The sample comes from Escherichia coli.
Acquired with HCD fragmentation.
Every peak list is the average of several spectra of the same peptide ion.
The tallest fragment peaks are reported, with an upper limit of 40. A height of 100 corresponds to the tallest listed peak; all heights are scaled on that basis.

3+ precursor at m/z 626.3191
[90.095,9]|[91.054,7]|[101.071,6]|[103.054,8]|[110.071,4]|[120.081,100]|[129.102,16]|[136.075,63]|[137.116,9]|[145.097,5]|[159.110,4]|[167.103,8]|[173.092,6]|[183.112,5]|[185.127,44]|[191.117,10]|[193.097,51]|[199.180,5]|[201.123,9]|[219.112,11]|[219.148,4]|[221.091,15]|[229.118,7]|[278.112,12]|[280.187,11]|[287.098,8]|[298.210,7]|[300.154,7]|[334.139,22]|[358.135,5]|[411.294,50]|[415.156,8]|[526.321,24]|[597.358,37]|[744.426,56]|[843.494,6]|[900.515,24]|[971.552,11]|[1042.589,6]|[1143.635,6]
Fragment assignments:
185.13  y1
298.21  y2
411.29  y3
526.32  y4
597.36  y5
744.43  y6
843.49  y7
900.52  y8
971.55  y9
1042.59  y10
1143.64  y11
221.09  b2
278.11  b3
193.10  a2
145.10  internal-TA-CO
173.09  internal-TA
183.11  internal-VT-H2O
191.12  internal-FA-CO
201.12  internal-VT
219.11  internal-FA
229.12  internal-DL
287.10  internal-GND
300.15  internal-ADL
334.14  internal-FAD
358.14  internal-AGND
120.08  immonium F
136.08  immonium Y
Candidate peptides:
1) GYGAGNDVTAAGVFADLLR(+10): firm, 99%
Formula: C76[13C]6H127N19[15N]4O27
Calculated mass: 1875.9354 Da
Intensity explained: 86%
Cleavages seen: 13 of 18